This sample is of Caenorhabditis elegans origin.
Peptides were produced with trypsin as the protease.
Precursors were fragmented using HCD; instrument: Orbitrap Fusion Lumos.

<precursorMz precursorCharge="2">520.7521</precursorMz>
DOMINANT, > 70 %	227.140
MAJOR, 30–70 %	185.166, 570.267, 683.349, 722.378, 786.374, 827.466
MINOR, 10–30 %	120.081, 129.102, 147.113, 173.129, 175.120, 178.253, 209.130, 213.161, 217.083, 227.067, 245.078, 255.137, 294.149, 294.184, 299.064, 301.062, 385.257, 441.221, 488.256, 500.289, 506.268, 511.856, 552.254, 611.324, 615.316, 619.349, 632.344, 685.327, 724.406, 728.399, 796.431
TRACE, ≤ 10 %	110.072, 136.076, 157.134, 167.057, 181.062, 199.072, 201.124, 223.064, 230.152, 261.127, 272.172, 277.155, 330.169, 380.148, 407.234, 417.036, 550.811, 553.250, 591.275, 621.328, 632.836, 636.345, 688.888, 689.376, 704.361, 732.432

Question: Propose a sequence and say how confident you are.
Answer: EDLLEM[Oxidation]FK
Assignment confidence: 99%

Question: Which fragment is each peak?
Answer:
120.081,imm F
129.102,y1-H2O+
147.113,y1+
217.083,a2+
227.067,b2-H2O+
245.078,b2+
277.155,y2-NH3+
294.184,y2+
330.169,a3+
441.221,y3+
506.268,y4-CH4SO+
552.254,y4-H2O+
570.267,y4+
619.349,y5-CH4SO+
683.349,y5+
732.432,y6-CH4SO+
796.431,y6+

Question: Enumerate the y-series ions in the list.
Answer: y1, y2, y3, y4, y5 and y6.